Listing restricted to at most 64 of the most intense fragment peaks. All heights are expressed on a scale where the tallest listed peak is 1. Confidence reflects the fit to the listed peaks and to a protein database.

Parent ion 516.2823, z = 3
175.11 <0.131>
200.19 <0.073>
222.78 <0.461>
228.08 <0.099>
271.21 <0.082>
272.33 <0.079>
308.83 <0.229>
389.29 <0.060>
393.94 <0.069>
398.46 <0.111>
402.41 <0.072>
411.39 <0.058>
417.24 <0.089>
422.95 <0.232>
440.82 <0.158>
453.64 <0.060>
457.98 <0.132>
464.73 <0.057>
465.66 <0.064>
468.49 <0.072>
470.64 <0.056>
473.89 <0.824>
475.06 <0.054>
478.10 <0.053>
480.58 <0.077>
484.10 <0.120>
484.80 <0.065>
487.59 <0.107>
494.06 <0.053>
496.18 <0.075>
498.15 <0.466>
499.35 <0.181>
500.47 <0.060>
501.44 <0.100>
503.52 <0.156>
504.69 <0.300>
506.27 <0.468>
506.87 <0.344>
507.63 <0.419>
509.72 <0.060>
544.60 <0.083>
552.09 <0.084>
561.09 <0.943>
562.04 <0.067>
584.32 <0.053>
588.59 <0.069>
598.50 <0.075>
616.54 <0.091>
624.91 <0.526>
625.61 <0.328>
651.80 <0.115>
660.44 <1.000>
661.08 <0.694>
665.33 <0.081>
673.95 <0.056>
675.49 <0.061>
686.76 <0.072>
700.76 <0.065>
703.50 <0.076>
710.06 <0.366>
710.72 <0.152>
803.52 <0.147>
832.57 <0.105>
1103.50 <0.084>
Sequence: GAVAKFEVEGDLRR [99%]
Mods: none | Precursor mass error: -0.8 ppm | Share of listed intensity explained: 47% | Order not fixed by the main ion series: G1-A2, V8-E9, G10-D11, L12-R13
Fragment ions:
ion	m/z
y1	175.11
y3(2+)	222.78
y5(2+)	308.83
y7(2+)	422.95
y8(2+)	487.59
y9(2+)	561.09
y10(2+)	624.91
y10(3+)	417.24
y11(2+)	660.44
y11(3+)	440.82
y12(2+)	710.06
y12(3+)	473.89
b3	228.08
b7	703.50
b11	1103.50
a3	200.19
b11(2+) or y9-H2O(2+)	552.09
y5 or y10-NH3(2+)	616.54

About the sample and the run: The study covers Bathymodiolus thermophilus and Bathymodiolus azoricus. Sample conditions: material: gill tissue. Proteins were digested with trypsin. Fragment m/z values are accurate only to about 0.5.